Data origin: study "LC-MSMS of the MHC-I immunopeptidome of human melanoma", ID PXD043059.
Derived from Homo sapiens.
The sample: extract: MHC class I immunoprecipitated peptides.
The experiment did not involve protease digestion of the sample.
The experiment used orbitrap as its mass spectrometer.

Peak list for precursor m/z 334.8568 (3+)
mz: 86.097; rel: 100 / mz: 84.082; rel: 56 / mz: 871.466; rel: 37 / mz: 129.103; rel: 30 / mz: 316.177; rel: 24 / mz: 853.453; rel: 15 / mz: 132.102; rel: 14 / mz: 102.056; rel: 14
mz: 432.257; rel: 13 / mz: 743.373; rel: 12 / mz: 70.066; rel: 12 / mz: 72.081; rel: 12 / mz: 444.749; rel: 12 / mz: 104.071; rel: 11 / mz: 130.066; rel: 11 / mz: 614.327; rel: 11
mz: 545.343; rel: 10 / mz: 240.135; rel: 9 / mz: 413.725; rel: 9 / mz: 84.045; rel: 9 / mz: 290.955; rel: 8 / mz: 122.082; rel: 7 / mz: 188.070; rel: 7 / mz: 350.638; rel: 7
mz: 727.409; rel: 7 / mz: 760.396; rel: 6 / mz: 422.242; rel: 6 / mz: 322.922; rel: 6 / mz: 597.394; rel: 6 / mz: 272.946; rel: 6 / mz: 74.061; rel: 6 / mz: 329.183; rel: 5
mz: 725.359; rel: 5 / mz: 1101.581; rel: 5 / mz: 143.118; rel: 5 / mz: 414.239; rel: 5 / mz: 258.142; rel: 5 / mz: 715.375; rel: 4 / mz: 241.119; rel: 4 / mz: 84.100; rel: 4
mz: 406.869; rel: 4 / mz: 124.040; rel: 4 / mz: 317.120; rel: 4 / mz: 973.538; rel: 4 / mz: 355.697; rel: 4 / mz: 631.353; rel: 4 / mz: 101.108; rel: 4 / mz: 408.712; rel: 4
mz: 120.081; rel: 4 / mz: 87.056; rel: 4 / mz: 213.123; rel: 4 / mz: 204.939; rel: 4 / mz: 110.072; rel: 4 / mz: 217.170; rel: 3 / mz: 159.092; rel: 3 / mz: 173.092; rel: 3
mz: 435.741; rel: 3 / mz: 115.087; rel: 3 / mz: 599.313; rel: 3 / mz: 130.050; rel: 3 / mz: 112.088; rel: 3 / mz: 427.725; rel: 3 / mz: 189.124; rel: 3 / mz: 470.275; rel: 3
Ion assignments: 132.10 is y(1), 189.12 is y(2), 432.26 is y(4), 545.34 is y(5), 258.14 is b(2), 329.18 is b(3), 727.41 is b(6), 871.47 is b(8), 240.14 is b(2)-H2O, 241.12 is b(2)-NH3, 355.70 is b(6)-NH3++, 853.45 is b(8)-H2O, 427.73 is b(8)-NH3++, 101.11 is a(1), 470.28 is int AELR, 84.05 is immonium E-H2O, 84.08 is immonium K-NH3, 86.10 is immonium L/I, 102.06 is immonium E, 112.09 is immonium R-NH3
Matches:
#1 KEAELRSGI - 0.99
Molecular formula: C42H75N13O15; Mass error: -2.0 ppm; Intensity explained: 51%; Bond coverage: 7 of 8; Protein: Long-chain-fatty-acid--CoA ligase 1 (ACSL1, P33121); Location: 397-405; Species: Homo sapiens; Order not shown by the fragments: K1-E2